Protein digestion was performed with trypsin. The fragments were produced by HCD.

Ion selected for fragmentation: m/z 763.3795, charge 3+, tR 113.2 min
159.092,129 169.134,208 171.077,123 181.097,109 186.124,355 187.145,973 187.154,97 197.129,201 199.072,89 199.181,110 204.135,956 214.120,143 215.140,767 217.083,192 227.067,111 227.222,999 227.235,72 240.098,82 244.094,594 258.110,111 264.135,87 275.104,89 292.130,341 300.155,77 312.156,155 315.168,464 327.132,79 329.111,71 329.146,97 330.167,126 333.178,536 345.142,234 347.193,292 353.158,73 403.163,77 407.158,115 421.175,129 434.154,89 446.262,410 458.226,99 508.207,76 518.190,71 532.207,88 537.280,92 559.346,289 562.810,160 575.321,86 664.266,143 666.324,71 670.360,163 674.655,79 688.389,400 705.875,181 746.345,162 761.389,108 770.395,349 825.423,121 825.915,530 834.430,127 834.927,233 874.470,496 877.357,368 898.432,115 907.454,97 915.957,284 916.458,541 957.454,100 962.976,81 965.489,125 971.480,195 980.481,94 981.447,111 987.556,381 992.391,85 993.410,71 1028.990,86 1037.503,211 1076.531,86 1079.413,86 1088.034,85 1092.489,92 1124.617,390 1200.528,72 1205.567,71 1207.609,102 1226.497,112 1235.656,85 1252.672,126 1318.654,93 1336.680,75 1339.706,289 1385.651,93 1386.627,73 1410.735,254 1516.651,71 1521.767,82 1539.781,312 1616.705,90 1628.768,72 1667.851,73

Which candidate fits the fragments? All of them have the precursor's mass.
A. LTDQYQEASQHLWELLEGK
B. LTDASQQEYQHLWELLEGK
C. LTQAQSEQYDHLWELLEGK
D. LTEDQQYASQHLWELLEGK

Answer: A (LTDQYQEASQHLWELLEGK). Matched b and y ion counts: 24 for A, 14 for B, 12 for C and 17 for D.

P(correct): 0.99
Annotated peaks: 204.135 -> y2; 333.178 -> y3; 446.262 -> y4; 559.346 -> y5; 688.389 -> y6; 874.470 -> y7; 987.556 -> y8; 1124.617 -> y9; 562.810 -> y9^2; 1252.672 -> y10; 1339.706 -> y11; 670.360 -> y11^2; 1410.735 -> y12; 705.875 -> y12^2; 1539.781 -> y13; 770.395 -> y13^2; 1667.851 -> y14; 834.430 -> y14^2; 915.957 -> y15^2; 1037.503 -> y17^2; 1088.034 -> y18^2; 215.140 -> b2; 330.167 -> b3; 458.226 -> b4; 186.124 -> y2-H2O; 315.168 -> y3-H2O; 1235.656 -> y10-NH3; 1521.767 -> y13-H2O; 761.389 -> y13-H2O^2; 825.423 -> y14-H2O^2; 825.915 -> y14-NH3^2; 971.480 -> y16-NH3^2; 1028.990 -> y17-NH3^2; 197.129 -> b2-H2O; 312.156 -> b3-H2O; 187.145 -> a2; 199.072 -> int TD-H2O; 217.083 -> int TD; 240.098 -> int QE-H2O; 244.094 -> int DQ; 258.110 -> int QE; 264.135 -> int QY-CO; 292.130 -> int QY; 300.155 -> int LEG; 327.132 -> int TDQ-H2O; 329.146 -> int QEA; 345.142 -> int TDQ; 353.158 -> int SQH; 403.163 -> int YQE-H2O; 407.158 -> int DQY; 421.175 -> int YQE; 508.207 -> int TDQY; 159.092 -> imm W; 834.927 -> y14^2+i; 916.458 -> y15^2+i